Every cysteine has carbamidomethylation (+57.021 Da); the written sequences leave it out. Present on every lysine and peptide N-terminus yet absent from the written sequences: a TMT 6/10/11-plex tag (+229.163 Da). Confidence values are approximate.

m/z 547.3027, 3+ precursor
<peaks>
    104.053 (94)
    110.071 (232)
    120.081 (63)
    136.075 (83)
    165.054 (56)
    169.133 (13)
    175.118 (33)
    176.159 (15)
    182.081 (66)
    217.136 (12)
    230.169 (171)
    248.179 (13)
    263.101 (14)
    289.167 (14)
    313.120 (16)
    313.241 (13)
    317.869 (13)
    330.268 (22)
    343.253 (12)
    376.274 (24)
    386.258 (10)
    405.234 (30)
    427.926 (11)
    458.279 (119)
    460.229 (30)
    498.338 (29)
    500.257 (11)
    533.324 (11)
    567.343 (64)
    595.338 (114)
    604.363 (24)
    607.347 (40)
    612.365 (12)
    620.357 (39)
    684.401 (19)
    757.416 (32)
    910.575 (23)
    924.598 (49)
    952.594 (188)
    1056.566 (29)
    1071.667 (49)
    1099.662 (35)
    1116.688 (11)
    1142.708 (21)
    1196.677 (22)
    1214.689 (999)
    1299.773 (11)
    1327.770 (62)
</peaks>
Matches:
  LDHKFDLMY - confident, 99%
Elemental formula: C71[13C]8H120N14[15N]2O19S; Calculated monoisotopic mass: 1638.8845 Da; Intensity explained: 83%; Bond coverage: 8 of 8; Observed mass: 1638.886 Da; Specificity: one end was not made by the enzyme; Order not shown by the fragments: none
Fragment ions: M immonium 104.053; H immonium 110.071; F immonium 120.081; Y immonium 136.075; y1 182.081; whole tag 230.169; int(FD) 263.101; b3-18(2+) 289.167; y2 313.120; b1 343.253; b2 458.279; a3 567.343; b3 595.338; int(KFD) 620.357; int(DHKF) 757.416; a4 924.598; b4 952.594; a5 1071.667; b5 1099.662; b6-18 1196.677; b6 1214.689; a7 1299.773; b7 1327.770

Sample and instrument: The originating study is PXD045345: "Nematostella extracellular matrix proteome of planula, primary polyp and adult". The sample material stems from Nematostella vectensis. Experimental condition: material: decellularized mesoglea (extracellular matrix). Proteins were cut into peptides with trypsin. Instrument for these spectra: Q Exactive.